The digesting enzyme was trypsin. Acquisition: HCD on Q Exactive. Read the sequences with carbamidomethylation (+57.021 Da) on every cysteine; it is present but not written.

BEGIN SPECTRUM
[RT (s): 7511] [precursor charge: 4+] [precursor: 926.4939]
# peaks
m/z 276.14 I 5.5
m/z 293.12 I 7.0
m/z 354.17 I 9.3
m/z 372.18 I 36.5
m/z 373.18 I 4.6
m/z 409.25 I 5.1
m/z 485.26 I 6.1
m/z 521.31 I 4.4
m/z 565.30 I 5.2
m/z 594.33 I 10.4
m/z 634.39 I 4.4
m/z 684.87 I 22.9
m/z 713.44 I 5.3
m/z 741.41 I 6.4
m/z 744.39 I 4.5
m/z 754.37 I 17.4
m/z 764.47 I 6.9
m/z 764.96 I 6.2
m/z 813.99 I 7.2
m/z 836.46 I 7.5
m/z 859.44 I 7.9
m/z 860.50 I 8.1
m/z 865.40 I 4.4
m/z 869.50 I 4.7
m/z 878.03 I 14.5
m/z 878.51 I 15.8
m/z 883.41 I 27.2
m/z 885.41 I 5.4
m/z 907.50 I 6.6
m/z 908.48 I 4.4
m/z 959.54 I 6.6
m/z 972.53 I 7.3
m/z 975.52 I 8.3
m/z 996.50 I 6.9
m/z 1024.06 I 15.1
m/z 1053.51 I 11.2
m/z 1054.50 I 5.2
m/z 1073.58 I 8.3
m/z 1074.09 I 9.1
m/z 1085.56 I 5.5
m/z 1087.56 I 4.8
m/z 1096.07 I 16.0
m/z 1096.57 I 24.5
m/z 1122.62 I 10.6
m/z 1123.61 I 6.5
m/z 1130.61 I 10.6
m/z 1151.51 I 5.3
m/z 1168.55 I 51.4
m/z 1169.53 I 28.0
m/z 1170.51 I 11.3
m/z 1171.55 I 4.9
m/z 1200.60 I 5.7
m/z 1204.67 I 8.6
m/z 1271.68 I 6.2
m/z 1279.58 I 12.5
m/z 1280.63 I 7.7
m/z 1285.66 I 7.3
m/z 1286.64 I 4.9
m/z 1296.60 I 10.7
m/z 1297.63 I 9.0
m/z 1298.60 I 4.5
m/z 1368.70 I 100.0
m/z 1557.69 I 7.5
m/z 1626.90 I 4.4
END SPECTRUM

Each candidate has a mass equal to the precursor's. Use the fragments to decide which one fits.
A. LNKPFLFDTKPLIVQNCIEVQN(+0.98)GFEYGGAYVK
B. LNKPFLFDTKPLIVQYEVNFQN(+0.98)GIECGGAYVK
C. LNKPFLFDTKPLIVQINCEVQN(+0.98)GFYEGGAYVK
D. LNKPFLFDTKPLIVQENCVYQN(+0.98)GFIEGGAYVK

B = LNKPFLFDTKPLIVQYEVNFQN(+0.98)GIECGGAYVK. Matched b and y ions stand at 8 for A, 18 for B, 8 for C and 9 for D.

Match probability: 98%
Peak identities: 409.25 (y3) | 594.33 (y6) | 754.37 (y7) | 883.41 (y8) | 996.50 (y9) | 1053.51 (y10) | 1168.55 (y11) | 1296.60 (y12) | 1557.69 (y14) | 713.44 (b6) | 860.50 (b7) | 975.52 (b8) | 1204.67 (b10) | 813.99 (b14++) | 878.03 (b15++) | 959.54 (b16++) | 1024.06 (b17++) | 1130.61 (b19++) | 865.40 (y8-H2O) | 1151.51 (y11-NH3) | 1279.58 (y12-NH3) | 869.50 (b15-NH3++)